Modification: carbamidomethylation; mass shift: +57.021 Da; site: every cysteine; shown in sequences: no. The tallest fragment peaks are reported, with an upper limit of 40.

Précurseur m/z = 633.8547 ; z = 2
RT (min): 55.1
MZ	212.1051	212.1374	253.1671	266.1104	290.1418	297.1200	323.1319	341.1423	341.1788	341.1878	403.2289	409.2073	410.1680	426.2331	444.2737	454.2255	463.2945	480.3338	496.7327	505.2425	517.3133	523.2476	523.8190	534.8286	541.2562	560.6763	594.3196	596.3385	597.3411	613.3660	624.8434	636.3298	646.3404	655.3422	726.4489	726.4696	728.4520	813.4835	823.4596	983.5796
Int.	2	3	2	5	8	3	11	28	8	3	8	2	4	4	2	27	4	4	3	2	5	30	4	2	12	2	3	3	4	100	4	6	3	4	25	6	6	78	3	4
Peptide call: [Gln->pyro-Glu]-QATGLSLPLLRD
Est. probability: 99%
PTMs: cyclisation to pyroglutamate on the N-terminus
Calculated mass: 1265.6980 Da
Error: -2.4 ppm
Share of listed intensity explained: 81%
Cleavages seen: 7 of 11
Source protein: NrtR DNA-binding winged helix domain-containing protein (CCNA_01517, A0A0H3C851)
Precursor neutral mass: 1265.695 Da
Order not shown by the fragments: Q1-T3, P8-L9, R11-D12
Fragment ions:
mz,ion
266.1104,b3-H2O
290.1418,y2
323.1319,b4-H2O
341.1423,b4
403.2289,y3
426.2331,a5
454.2255,b5
523.2476,b6-H2O
541.2562,b6
596.3385,y5-NH3
613.3660,y5
624.8434,precursor-H2O++
636.3298,b7-H2O
726.4489,y6
813.4835,y7
983.5796,y9

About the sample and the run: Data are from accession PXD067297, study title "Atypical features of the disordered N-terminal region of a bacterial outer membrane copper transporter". Material from Caulobacter vibrioides NA1000 was analysed. The sample was digested using trypsin. Acquired on timsTOF Pro.